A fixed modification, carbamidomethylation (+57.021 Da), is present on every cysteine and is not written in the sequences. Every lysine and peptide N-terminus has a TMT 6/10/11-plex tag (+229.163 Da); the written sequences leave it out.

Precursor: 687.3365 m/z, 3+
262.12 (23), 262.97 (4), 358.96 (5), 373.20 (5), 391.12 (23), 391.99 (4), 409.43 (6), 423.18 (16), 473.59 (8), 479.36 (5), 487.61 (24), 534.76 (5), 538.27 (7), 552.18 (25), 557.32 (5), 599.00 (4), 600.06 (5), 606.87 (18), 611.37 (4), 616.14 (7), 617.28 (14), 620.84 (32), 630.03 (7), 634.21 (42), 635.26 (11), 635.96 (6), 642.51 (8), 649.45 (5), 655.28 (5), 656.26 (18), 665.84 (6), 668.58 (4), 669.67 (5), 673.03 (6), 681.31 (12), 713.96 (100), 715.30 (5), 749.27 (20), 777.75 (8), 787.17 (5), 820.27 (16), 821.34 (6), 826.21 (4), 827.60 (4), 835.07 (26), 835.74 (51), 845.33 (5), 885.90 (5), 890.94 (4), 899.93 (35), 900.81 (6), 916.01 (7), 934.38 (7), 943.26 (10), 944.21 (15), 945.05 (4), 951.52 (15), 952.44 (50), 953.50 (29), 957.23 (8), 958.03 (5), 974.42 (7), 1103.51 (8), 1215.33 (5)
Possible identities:
#1 KEEEEHADQDESR | near certain, 99%
Molecular formula: C78[13C]8H136N22[15N]2O34 | Calculated mass: 2058.9860 Da | Precursor error: +0.8 ppm | Organism: Paratrimastix pyriformis | Measured neutral mass: 2058.988 Da
Ion assignments:
262.12 23 y2+
262.97 4 none
358.96 5 none
373.20 5 y3-H2O+
391.12 23 y3+
391.99 4 y3+ isotope
409.43 6 none
423.18 16 b3++
473.59 8 none
479.36 5 none
487.61 24 b4++
534.76 5 none
538.27 7 none
552.18 25 b5++
557.32 5 none
599.00 4 none
600.06 5 none
606.87 18 none
611.37 4 none
616.14 7 y5-H2O+
617.28 14 y5-NH3+
620.84 32 b6++
630.03 7 none
634.21 42 y5+
635.26 11 y5+ isotope
635.96 6 none
642.51 8 none
649.45 5 none
655.28 5 none
656.26 18 b7++
665.84 6 none
668.58 4 none
669.67 5 none
673.03 6 none
681.31 12 p-H2O+++
713.96 100 b8++
715.30 5 none
749.27 20 y6+
777.75 8 b9++
787.17 5 none
820.27 16 y7+
821.34 6 y7+ isotope
826.21 4 none
827.60 4 none
835.07 26 none
835.74 51 b10++
845.33 5 b3+
885.90 5 none
890.94 4 none
899.93 35 b11++
900.81 6 none
916.01 7 none
934.38 7 none
943.26 10 b12++
944.21 15 none
945.05 4 none
951.52 15 none
952.44 50 none
953.50 29 none
957.23 8 none
958.03 5 none
974.42 7 b4+
1103.51 8 b5+
1215.33 5 y10+

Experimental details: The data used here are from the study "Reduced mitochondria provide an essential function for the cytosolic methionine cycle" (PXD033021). Sample: Paratrimastix pyriformis. Recorded for this sample: material: cells; tmt channels: differential centrifugation subcellular fractions (LOPIT). Protease for the digest: trypsin. Instrument and fragmentation method: Orbitrap Fusion, CID. Low-resolution MS/MS; allow 0.5 m/z on fragment masses.